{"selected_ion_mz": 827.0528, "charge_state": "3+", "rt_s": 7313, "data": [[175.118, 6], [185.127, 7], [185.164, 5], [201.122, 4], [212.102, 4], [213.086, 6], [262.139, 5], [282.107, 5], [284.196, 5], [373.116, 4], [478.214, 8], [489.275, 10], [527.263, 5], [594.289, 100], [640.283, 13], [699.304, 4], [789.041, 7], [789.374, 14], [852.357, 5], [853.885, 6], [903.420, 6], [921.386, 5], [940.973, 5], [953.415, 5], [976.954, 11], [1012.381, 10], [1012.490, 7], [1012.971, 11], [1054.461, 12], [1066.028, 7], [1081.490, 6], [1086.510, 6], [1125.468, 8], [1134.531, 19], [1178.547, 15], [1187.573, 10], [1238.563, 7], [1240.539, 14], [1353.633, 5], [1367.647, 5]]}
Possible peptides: {"GGPPFAFVQFEDPRDSQDAVSGR": 0.90}
PTMs: none | Theoretical neutral mass: 2478.1564 Da | Precursor mass error: -8.0 ppm | Explained intensity: 53% | Bonds covered: 8 of 22 | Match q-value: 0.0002 | Source protein: Splicing factor, arginine/serine-rich 1 (srsf1b, A0A671WQC9) | Position in protein: 52-74 | Organism: Sparus aurata
Assigned peaks: 175.118 is y1, 489.275 is y5, 1187.573 is y11, 594.289 is y11^2, 853.885 is y15^2, 903.420 is y16^2, 976.954 is y17^2, 1134.531 is y20^2, 789.041 is y21^3, 212.102 is b3, 527.263 is b6, 213.086 is int DP, 699.304 is int PRDSQD, 789.374 is y21^3 isotope

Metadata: Sample species: Sparus aurata. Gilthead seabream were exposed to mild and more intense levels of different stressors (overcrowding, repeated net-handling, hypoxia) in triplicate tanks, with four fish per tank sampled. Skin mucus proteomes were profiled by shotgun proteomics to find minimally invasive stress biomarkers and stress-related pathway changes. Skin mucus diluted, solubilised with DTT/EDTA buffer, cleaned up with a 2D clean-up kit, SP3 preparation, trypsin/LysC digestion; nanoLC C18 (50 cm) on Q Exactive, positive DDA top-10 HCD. Sample details: material: skin mucus; treatment: hypoxia. Proteins were digested with trypsin. Data were collected on Q Exactive.